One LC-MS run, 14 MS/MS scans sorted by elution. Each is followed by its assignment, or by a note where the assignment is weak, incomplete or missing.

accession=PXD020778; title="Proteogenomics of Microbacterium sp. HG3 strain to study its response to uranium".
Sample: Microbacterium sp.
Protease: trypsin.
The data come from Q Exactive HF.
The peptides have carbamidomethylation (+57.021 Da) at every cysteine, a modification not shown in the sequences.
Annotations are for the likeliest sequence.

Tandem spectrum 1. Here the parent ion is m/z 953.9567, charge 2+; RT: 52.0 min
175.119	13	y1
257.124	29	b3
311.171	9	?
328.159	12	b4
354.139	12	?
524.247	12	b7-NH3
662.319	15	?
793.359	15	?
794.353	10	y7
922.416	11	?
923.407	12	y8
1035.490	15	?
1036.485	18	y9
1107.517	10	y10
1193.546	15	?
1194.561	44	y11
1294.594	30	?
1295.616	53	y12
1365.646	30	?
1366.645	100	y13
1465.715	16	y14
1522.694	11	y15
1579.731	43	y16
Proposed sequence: AANAGGVATSALEMSQN[+0.9840]ASR, 40% or AANAGGVATSALEMSQ[+0.9840]NASR, 35%

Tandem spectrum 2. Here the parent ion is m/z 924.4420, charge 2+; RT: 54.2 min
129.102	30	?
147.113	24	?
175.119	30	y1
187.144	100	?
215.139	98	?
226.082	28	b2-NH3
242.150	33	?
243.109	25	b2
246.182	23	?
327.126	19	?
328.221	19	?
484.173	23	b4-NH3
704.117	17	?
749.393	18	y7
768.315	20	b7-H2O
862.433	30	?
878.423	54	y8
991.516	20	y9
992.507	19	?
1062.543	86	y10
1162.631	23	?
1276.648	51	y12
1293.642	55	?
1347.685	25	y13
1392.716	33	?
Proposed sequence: QNEEAN[+0.9840]VALETATEATR, 85%
Mods: deamidation on N6 | Chemical formula: C74H122N22O33 | Calculated monoisotopic mass: 1846.8545 Da | Error: +8.1 ppm | Cleavages seen: 8 of 16

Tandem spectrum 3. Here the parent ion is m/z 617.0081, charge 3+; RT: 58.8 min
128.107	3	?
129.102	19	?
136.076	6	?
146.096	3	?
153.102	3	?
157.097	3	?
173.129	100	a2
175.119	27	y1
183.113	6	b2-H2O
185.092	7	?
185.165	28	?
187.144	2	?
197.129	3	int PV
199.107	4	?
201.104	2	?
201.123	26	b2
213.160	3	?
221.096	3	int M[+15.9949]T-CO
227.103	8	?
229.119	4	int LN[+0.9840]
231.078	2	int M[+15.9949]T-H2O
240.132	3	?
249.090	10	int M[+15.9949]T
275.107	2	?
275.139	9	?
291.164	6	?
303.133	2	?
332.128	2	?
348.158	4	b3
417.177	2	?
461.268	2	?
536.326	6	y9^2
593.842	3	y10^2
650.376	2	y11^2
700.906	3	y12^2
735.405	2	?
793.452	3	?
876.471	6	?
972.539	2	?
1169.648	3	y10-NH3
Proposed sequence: TVM[+15.9949]TTLN[+0.9840]GQLRPVFVR, 90%
Mods: oxidation on M3 and deamidation on N7 | Chemical formula: C81H137N23O24S | Calculated monoisotopic mass: 1847.9928 Da | Error: +5.2 ppm | Cleavages seen: 7 of 15

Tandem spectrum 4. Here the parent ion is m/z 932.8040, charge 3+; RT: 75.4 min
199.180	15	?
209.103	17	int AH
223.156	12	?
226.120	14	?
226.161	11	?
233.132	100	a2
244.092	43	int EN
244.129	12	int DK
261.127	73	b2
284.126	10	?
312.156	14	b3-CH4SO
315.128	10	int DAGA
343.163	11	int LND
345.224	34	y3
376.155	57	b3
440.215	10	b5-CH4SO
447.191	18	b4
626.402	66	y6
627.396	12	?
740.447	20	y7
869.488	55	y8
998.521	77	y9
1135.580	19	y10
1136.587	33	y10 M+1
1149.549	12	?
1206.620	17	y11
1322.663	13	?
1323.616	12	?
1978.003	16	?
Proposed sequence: M[+15.9949]LDAGADKPLAFLNDAHEENPALGLR with an M+2 precursor, 85% or M[+15.9949]LDAGADKPLAFLN[+0.9840]DAHEENPALGLR with an M+1 precursor, 5%
Mods: oxidation on M1 | Chemical formula: C121H192N34O40S | Calculated monoisotopic mass: 2793.3756 Da | Cleavages seen: 10 of 25

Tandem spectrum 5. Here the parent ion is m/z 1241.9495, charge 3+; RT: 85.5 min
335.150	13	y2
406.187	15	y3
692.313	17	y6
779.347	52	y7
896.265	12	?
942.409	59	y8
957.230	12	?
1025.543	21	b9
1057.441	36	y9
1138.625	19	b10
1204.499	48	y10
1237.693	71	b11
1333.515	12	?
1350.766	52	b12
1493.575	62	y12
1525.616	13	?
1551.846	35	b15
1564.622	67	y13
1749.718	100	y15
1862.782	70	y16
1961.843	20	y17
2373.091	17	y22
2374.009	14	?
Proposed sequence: PKRDDINSVLVIGSGPIVIGQACEFDYSGTQACR with an M+1 precursor, 95% or KPRDDINSVLVIGSGPIVIGQACEFDYSGTQACR with an M+1 precursor, 5%
Mods: only the fixed ones | Chemical formula: C159H256N46O53S2 | Calculated monoisotopic mass: 3721.8192 Da | Cleavages seen: 17 of 33

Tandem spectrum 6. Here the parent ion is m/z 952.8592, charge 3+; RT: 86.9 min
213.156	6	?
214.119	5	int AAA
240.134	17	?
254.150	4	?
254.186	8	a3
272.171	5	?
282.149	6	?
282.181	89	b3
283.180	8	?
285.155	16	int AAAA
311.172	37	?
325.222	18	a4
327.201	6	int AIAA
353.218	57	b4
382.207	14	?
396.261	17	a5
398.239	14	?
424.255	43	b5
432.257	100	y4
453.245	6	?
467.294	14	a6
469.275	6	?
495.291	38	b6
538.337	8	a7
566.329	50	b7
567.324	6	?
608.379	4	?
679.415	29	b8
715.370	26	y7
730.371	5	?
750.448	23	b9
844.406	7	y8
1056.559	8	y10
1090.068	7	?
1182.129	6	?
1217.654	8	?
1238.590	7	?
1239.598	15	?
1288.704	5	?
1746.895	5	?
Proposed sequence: PAIAAAALALQGEAPGRIELVEPADGTVR, 90%
Mods: none | Chemical formula: C125H210N36O40 | Calculated monoisotopic mass: 2855.5505 Da | Error: +1.8 ppm | Cleavages seen: 11 of 28

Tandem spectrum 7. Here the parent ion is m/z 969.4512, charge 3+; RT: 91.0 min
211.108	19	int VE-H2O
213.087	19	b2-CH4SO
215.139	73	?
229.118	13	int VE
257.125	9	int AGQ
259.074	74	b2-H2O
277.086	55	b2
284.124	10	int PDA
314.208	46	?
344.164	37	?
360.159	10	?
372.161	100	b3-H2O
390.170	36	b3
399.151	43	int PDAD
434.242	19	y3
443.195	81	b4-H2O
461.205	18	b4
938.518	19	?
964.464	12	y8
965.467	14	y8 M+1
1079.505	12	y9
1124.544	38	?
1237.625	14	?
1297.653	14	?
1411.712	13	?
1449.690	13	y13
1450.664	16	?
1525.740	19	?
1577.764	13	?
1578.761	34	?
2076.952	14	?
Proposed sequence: EM[+15.9949]LALAGQPDADVEAALDDGRAMDTWK with an M+1 precursor, 90%
Mods: oxidation on M2 | Chemical formula: C122H193N33O45S2 | Calculated monoisotopic mass: 2904.3270 Da | Cleavages seen: 7 of 26

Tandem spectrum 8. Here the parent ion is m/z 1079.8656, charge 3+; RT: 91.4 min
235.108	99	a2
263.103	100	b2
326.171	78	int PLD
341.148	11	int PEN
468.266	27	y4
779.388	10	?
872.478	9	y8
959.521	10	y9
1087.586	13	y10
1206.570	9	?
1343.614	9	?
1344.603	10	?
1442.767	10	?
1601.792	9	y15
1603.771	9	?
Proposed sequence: DFVPLDPENITMYVCGPTVQSGPHIGHVR with an M+2 precursor, 55%

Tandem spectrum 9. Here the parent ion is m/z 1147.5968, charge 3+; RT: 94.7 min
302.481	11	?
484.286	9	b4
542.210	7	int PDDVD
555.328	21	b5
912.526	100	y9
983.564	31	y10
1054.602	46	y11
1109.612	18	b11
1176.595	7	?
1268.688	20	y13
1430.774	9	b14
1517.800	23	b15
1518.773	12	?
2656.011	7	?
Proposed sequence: DRLVAPVTTGVYSASPDDVDIDVAAPGLNAALTR with an M+1 precursor, 90%
Mods: none | Chemical formula: C149H243N41O52 | Calculated monoisotopic mass: 3438.7631 Da | Cleavages seen: 9 of 33

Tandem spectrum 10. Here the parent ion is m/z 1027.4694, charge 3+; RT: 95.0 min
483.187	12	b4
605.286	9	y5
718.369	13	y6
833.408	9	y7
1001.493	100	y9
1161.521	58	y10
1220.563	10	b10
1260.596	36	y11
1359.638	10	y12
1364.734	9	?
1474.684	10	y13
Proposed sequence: GFYDFEGKYLGGDGVDVVCPADLTEAER with an M+1 precursor, 90%
Mods: only the fixed ones | Chemical formula: C136H199N33O47S | Calculated monoisotopic mass: 3078.3917 Da | Cleavages seen: 10 of 27

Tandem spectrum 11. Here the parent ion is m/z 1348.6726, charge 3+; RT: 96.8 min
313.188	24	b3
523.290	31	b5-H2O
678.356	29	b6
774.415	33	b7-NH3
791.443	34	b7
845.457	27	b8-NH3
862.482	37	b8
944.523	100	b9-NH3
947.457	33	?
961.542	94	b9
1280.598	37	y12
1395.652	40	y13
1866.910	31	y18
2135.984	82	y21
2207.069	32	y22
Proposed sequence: QALLDHIAVPAENVHEVAGPDSGLTLDESAAAYAEELAR with an M+1 precursor, 80% or QALLDHIAVPAEN[+0.9840]VHEVAGPDSGLTLDESAAAYAEELAR, 10%

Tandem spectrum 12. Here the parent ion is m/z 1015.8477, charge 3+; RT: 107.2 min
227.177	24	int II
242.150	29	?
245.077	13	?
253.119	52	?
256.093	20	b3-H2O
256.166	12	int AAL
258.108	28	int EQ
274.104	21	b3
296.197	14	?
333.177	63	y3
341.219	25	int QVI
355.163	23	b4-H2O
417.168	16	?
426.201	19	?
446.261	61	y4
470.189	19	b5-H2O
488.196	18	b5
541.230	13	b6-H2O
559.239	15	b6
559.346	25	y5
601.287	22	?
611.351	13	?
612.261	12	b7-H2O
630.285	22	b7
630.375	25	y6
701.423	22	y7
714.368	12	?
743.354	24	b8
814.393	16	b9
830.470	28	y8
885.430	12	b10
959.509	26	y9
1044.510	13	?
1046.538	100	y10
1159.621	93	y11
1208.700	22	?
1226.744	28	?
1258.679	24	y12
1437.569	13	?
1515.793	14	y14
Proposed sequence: ADSVDAALAASAGDKSVEQVISEEAAIIGEK with an M+1 precursor, 85%
Mods: none | Chemical formula: C128H214N34O51 | Calculated monoisotopic mass: 3043.5197 Da | Cleavages seen: 18 of 30

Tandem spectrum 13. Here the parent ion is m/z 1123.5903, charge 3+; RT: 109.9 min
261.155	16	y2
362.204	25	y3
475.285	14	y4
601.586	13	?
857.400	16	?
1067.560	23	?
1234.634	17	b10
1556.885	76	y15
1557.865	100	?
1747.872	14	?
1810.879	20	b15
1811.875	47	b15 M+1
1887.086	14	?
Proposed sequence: RQQTFLEM[+15.9949]IASENFVPVSVLQSQGSVLTNK with an M+2 precursor, 55%

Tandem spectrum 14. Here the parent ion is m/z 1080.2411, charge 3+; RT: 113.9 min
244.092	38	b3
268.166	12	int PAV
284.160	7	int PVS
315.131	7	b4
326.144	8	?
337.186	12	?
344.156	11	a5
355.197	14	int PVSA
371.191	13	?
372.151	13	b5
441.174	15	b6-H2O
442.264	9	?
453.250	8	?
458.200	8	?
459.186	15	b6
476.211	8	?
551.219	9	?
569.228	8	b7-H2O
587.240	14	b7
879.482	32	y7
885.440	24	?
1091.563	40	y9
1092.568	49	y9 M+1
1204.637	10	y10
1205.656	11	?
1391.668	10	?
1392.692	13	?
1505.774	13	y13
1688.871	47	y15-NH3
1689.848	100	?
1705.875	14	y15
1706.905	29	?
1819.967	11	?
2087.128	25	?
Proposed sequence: GADAGSQPVSAPLPAVISITEALPDARFPNFK with an M+2 precursor, 90%
Mods: none | Chemical formula: C146H230N38O45 | Calculated monoisotopic mass: 3235.6877 Da | Cleavages seen: 10 of 31